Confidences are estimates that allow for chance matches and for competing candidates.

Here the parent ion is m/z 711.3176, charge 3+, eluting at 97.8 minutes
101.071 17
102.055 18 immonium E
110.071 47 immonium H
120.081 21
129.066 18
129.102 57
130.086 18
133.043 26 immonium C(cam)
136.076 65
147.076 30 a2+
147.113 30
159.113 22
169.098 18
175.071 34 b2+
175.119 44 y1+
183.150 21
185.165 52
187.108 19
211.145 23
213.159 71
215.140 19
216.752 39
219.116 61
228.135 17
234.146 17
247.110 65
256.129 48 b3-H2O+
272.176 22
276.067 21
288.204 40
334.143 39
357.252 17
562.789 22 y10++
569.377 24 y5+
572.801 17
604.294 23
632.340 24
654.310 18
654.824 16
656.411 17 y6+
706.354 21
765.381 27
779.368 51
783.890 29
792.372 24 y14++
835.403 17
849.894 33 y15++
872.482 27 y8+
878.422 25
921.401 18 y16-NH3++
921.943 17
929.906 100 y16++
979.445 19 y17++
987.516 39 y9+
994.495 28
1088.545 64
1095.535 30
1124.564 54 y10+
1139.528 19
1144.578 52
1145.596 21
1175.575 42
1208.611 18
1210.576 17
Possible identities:
- SSVC[+57.0215]DC[+57.0215]DALHDSESPLLAR | 0.99
Modified residues: carbamidomethylation on C4 and carbamidomethylation on C6; Elemental formula: C85H138N26O34S2; Calculated monoisotopic mass: 2130.9310 Da; Precursor mass error: -0.0 ppm; Matched intensity: 31%; Cleavages seen: 10 of 18; Observed mass: 2130.931 Da; Residues the ladder does not order: C6-L9, S12-E13, P15-A18

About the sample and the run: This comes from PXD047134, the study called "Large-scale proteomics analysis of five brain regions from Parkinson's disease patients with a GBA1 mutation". Sample source (organism): Homo sapiens. Recorded for this sample: material: brain tissue; clinical group: idiopathic Parkinson's disease. The peptides result from digestion with trypsin. The instrument in this experiment was Q Exactive HF; ions were fragmented by HCD.